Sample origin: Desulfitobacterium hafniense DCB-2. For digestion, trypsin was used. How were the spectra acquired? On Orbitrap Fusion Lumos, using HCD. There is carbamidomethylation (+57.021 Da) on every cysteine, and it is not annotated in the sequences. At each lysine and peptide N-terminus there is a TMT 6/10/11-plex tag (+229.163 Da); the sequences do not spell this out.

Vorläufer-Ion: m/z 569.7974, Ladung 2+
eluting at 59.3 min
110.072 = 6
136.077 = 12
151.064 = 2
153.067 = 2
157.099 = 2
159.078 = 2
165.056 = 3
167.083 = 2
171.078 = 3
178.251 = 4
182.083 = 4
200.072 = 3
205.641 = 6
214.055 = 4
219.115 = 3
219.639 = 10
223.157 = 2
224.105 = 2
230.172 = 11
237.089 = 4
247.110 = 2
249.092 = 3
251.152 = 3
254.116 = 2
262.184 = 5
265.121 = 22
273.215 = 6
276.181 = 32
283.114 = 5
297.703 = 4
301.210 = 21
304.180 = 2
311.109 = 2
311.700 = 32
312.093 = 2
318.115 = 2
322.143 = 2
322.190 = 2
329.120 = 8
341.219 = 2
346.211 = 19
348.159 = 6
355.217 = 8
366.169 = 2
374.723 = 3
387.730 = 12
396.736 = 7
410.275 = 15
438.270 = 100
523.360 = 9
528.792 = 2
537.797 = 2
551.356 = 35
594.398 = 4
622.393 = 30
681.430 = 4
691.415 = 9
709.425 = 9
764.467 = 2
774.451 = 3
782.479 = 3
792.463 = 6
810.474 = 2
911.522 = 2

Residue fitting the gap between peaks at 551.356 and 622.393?
Spacing 71.037 -> alanine (A), residue mass 71.037.

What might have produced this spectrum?
AHLASTM[+15.9949]Y
Certainty: 99%
Other possibilities: -

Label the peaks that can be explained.
182.083: y_1 +Y
329.120: y_2 +M[+15.9949]
301.210: b_1 +A
438.270: b_2 +H
551.356: b_3 +L
622.393: b_4 +A
311.700: b_4^2
709.425: b_5 +S
355.217: b_5^2
810.474: b_6 +T
265.121: y_2-CH4SO
311.109: y_2-H2O
366.169: y_3-CH4SO
691.415: b_5-H2O
346.211: b_5-H2O^2
792.463: b_6-H2O
396.736: b_6-H2O^2
273.215: a_1
410.275: a_2
523.360: a_3
594.398: a_4
681.430: a_5
782.479: a_6
537.797: precursor-CH4SO^2
159.078: int(AS)
223.157: int(HL-CO)
249.092: int(TM[+15.9949])
251.152: int(HL)
322.190: int(HLA)
110.072: imm(H)
136.077: imm(Y)
230.172: whole tag

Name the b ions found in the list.
b1, b2, b3, b4, b5 and b6.